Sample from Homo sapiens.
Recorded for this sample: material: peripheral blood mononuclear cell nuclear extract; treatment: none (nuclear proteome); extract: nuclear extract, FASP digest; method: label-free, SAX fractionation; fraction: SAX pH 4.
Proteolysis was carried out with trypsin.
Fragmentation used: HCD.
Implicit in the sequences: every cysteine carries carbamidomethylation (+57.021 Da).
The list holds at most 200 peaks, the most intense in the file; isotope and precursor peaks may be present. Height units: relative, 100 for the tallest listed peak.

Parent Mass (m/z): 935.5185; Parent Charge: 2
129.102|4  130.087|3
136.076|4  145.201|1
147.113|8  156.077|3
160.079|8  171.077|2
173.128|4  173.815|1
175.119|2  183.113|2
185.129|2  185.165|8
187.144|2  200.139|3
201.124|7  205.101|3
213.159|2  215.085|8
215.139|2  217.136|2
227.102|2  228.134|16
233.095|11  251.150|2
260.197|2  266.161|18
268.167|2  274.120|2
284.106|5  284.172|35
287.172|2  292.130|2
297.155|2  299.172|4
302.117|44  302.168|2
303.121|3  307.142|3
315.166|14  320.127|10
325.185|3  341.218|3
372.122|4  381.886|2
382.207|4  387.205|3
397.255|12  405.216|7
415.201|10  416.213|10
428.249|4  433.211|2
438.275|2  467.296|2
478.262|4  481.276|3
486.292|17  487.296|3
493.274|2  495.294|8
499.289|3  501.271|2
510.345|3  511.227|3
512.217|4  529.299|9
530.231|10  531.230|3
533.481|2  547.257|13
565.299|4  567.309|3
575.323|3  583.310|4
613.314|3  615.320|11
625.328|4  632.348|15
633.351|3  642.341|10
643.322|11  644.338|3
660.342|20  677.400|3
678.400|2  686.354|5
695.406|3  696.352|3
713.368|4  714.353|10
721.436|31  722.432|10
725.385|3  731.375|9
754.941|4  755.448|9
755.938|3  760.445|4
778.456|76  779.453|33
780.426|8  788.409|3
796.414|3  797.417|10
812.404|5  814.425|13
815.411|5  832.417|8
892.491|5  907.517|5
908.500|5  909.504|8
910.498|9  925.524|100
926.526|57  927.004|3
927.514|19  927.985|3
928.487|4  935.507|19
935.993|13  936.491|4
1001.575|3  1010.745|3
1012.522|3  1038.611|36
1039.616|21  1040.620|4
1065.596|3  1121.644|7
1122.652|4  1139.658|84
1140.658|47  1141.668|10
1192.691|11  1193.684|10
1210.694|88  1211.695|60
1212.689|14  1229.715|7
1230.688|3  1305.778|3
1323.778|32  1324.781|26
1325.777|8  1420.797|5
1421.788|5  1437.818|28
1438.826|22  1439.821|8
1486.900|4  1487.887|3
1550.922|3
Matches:
#1 MTSLNLATIFGPNLLHK | very high, 99%
Mods: none; Chemical formula: C85H140N22O23S; Calculated mass: 1869.0182 Da; Share of listed intensity explained: 75%; Backbone bonds with an ion: 14 of 16; Protein match: Rho GTPase-activating protein 6 (ARHGAP6, O43182); Protein positions: 549-565; Taxon: Homo sapiens; Observed mass: 1869.022 Da; Residues the ladder does not order: M1-T2, P12-N13
Peak labels: 129.102 = y1-H2O; 130.087 = y1-NH3; 147.113 = y1; 173.128 = int. SL-CO; 183.113 = int. SL-H2O; 185.129 = int. LA; 187.144 = int. TI-CO; 200.139 = int. LN-CO; 201.124 = int. SL; 205.101 = a2; 215.085 = b2-H2O; 215.139 = int. TI; 228.134 = int. LN; 233.095 = b2; 251.150 = int. LH; 266.161 = y2-H2O; 284.172 = y2; 292.130 = a3; 297.155 = int. SLN-H2O; 299.172 = int. NLA; 302.117 = b3-H2O; 303.121 = b3-H2O isotope; 315.166 = int. SLN; 320.127 = b3; 325.185 = int. PNL; 341.218 = int. LNL; 382.207 = int. GPNL; 397.255 = y3; 405.216 = a4; 415.201 = b4-H2O; 416.213 = int. TSLN; 428.249 = int. SLNL; 433.211 = b4; 438.275 = int. PNLL; 510.345 = y4; 530.231 = b5-NH3; 531.230 = b5-NH3 isotope; 547.257 = b5; 632.348 = a6; 633.351 = a6 isotope; 660.342 = b6; 713.368 = b7-H2O; 714.353 = b7-NH3; 721.436 = y6; 731.375 = b7; 778.456 = y7; 779.453 = y7 isotope; 832.417 = b8; 908.500 = y8-NH3; 925.524 = y8; 926.526 = y8 isotope; 927.004 = prec-NH3++; 1038.611 = y9; 1039.616 = y9 isotope; 1040.620 = y9 2nd isotope; 1121.644 = y10-H2O; 1122.652 = y10-H2O isotope; 1139.658 = y10; 1140.658 = y10 isotope; 1141.668 = y10 2nd isotope; 1192.691 = y11-H2O; 1193.684 = y11-H2O isotope; 1210.694 = y11; 1211.695 = y11 isotope; 1212.689 = y11 2nd isotope; 1305.778 = y12-H2O; 1323.778 = y12; 1324.781 = y12 isotope; 1325.777 = y12 2nd isotope; 1420.797 = y13-NH3; 1421.788 = y13-NH3 isotope; 1437.818 = y13; 1438.826 = y13 isotope; 1439.821 = y13 2nd isotope